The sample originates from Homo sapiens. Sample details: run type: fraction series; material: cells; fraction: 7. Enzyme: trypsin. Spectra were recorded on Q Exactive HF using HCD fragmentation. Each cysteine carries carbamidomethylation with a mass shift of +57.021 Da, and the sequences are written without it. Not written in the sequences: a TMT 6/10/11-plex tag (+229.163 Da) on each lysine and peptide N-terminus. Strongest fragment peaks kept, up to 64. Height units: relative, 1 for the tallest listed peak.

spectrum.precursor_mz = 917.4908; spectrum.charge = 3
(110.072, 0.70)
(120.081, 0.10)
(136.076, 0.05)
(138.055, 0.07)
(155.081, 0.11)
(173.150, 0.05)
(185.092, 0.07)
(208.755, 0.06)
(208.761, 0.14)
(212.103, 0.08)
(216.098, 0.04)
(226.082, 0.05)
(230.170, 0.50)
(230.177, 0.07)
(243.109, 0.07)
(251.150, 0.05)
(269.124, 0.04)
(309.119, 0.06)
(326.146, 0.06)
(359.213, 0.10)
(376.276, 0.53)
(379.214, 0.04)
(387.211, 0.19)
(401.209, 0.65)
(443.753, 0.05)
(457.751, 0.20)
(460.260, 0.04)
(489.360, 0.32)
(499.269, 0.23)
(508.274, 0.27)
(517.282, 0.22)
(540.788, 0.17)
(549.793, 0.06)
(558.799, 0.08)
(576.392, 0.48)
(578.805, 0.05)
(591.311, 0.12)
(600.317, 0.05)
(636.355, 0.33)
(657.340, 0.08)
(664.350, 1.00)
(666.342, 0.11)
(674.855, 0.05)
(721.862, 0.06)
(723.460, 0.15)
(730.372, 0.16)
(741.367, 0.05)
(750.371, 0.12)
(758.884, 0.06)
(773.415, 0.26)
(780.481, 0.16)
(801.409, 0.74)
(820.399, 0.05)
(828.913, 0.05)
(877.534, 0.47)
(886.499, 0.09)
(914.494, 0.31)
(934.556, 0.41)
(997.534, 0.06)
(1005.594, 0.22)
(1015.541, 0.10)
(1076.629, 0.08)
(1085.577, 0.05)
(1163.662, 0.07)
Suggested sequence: ETGFHLTTTNQGASAAGPGFSLK, confident
Elemental formula: C116[13C]8H194N30[15N]2O38 | Share of listed intensity explained: 87% | Order not shown by the fragments: T9-N10
Fragment ions:
y1 376.276
y2 489.360
y3 576.392
y4 723.460
y5 780.481
y6 877.534
y7 934.556
y8 1005.594
y9 1076.629
y10 1163.662
b1 359.213
b2 460.260
b3 517.282
b4 664.350
b5 801.409
b5++ 401.209
b6 914.494
b6++ 457.751
b7 1015.541
b7++ 508.274
b8++ 558.799
b10++ 666.342
b11++ 730.372
b12++ 758.884
b3-H2O 499.269
b7-H2O 997.534
b8-H2O++ 549.793
b9-H2O++ 600.317
b10-H2O++ 657.340
b11-NH3++ 721.862
b12-NH3++ 750.371
b14-H2O++ 828.913
a4 636.355
a5 773.415
a6 886.499
int(GP) 155.081
int(GPG) 212.103
int(TN) 216.098
int(NQ) 243.109
int(HL) 251.150
imm H 110.072
imm F 120.081
tag ion 230.170